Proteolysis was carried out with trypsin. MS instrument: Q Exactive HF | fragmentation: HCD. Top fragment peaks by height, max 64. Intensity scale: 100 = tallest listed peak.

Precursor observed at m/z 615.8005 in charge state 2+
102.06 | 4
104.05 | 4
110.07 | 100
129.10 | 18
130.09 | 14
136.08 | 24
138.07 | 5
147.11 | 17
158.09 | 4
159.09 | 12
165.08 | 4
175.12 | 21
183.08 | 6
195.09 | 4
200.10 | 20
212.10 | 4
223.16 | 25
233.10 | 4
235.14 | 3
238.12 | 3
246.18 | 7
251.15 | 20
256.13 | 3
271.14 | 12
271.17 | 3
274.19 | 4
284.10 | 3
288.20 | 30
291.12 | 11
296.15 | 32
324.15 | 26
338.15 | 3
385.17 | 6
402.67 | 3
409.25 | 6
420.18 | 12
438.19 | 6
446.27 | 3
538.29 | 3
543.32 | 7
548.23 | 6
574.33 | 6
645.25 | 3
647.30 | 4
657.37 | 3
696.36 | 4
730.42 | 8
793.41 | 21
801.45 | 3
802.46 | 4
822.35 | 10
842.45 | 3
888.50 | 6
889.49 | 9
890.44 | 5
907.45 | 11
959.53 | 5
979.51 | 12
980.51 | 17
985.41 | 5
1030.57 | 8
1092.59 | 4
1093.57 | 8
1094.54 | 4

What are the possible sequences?
HWNPGTEYVK
Confidence: high, 99%

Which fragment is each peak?
102.06: immonium E, 110.07: immonium H, 129.10: y1-H2O, 130.09: y1-NH3, 136.08: immonium Y, 147.11: y1, 159.09: immonium W, 212.10: int. NP, 238.12: int. PGT-H2O, 246.18: y2, 256.13: int. PGT, 296.15: a2, 324.15: b2, 338.15: b6-H2O(2+), 385.17: int. PGTE, 402.67: b7-H2O(2+), 409.25: y3, 420.18: b3-H2O, 438.19: b3, 538.29: y4, 548.23: int. PGTEY, 647.30: int. PGTEYV, 696.36: y6, 793.41: y7, 822.35: b7, 907.45: y8, 985.41: b8
Looks chimeric with: AQAASAGVGAALSR (2+), giving 175.12: y1, 200.10: b2, 271.14: b3, 446.27: y4, 574.33: y6, 730.42: y8, 801.45: y9, 888.50: y10, 959.53: y11, 1030.57: y12